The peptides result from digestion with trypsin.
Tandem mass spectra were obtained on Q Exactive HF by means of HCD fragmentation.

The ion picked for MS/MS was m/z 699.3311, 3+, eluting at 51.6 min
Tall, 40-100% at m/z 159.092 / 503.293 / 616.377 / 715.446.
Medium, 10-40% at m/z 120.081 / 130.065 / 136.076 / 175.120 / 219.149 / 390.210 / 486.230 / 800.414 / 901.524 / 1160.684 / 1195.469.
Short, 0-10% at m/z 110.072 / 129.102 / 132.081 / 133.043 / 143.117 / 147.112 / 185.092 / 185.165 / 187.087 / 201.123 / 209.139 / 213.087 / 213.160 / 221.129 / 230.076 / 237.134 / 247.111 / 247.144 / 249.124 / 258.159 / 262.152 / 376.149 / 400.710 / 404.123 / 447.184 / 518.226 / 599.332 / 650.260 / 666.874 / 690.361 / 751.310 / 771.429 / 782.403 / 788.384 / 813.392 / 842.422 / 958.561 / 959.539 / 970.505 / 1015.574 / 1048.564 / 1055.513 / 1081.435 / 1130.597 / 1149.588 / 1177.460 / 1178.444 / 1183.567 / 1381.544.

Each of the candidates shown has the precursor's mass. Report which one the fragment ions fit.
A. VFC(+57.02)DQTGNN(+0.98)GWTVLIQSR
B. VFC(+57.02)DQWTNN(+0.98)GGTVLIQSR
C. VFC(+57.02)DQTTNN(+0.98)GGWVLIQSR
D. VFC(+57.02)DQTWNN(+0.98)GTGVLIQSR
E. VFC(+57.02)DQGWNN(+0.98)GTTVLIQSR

Option C, VFC(+57.02)DQTTNN(+0.98)GGWVLIQSR. Ion matches (b and y): 10 for A, 9 for B, 15 for C, 10 for D and 9 for E.

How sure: confident, 98%
Peak annotations:
120.081 imm F
133.043 imm C(cam)
159.092 imm W
175.120 y1
185.165 int. VL-CO
213.160 int. VL
219.149 a2
230.076 int. NN(+0.98)
247.144 b2
262.152 y2
390.210 y3
404.123 int. C(+57.02)DQ
503.293 y4
616.377 y5
650.260 b5
715.446 y6
751.310 b6
901.524 y7
1015.574 y9
1081.435 b9
1130.597 y10
1177.460 b11-H2O
1178.444 b11-NH3
1195.469 b11
1381.544 b12